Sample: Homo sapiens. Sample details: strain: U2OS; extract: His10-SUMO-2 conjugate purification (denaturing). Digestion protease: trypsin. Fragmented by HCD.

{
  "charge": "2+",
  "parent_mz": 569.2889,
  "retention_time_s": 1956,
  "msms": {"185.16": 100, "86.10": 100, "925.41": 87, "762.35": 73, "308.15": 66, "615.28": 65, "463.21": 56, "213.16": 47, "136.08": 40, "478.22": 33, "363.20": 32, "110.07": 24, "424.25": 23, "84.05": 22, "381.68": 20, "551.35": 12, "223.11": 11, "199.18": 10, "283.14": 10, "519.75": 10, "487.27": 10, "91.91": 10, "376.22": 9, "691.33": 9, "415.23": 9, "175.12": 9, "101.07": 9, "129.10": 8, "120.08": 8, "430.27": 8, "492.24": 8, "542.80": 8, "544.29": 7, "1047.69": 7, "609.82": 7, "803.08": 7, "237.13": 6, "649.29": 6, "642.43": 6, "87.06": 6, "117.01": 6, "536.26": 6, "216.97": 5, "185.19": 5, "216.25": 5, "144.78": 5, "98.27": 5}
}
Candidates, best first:
1) VIYFHDTSR | 99%
Formula: C52H76N14O15
Theoretical neutral mass: 1136.5615 Da
Matched intensity: 75%
Bonds covered: 7 of 8
Residues the ladder does not order: T7-S8
Ions assigned:
ion	m/z
L/I immonium	86.10
H immonium	110.07
F immonium	120.08
Y immonium	136.08
y1	175.12
a2	185.16
b2	213.16
y5²⁺	308.15
y3	363.20
b3	376.22
y6²⁺	381.68
y7²⁺	463.21
y4	478.22
y8²⁺	519.75
y5	615.28
y6	762.35
y7	925.41